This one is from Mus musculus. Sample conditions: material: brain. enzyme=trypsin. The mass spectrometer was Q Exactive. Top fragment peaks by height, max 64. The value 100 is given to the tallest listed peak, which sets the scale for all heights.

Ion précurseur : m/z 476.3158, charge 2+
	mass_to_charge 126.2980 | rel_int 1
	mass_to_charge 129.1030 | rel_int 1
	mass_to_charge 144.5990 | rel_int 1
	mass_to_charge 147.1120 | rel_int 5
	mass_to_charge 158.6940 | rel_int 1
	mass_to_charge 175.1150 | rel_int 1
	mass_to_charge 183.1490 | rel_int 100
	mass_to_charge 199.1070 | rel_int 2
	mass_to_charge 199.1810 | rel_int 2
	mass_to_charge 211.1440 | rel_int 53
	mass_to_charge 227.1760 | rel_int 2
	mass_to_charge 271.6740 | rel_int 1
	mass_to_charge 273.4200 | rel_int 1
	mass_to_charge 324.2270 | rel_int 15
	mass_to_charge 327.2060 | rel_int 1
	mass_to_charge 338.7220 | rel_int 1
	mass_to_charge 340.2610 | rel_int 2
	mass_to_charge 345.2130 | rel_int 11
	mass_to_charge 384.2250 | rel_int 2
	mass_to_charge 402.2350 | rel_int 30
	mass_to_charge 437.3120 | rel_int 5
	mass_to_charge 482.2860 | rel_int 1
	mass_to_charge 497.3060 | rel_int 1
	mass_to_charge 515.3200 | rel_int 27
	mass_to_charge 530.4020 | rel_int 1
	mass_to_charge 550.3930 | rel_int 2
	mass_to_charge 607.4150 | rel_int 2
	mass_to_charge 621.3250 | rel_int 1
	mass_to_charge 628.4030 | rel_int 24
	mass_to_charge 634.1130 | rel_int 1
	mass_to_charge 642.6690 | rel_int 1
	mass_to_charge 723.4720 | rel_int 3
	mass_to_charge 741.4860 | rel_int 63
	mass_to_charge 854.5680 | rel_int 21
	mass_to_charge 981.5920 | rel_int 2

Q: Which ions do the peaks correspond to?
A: 147.1120 y1 +K | 345.2130 y3 +PT | 402.2350 y4 +G | 515.3200 y5 +L | 628.4030 y6 +I | 741.4860 y7 +I | 854.5680 y8 +I | 211.1440 b2 +PI | 324.2270 b3 +I | 437.3120 b4 +I | 550.3930 b5 +L | 607.4150 b6 +G | 129.1030 y1-H2O | 327.2060 y3-H2O | 384.2250 y4-H2O | 497.3060 y5-H2O | 723.4720 y7-H2O | 183.1490 a2 | 199.1070 internal-PT | 199.1810 internal-II-CO | 227.1760 internal-II | 340.2610 internal-III

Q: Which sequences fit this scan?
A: PIIILGPTK
Conf.: 99%
Not ruled out: n/a

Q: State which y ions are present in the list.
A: y1, y3, y4, y5, y6, y7 and y8.

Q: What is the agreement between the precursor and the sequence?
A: A theoretical m/z of 476.3155 puts the error at +0.6 ppm.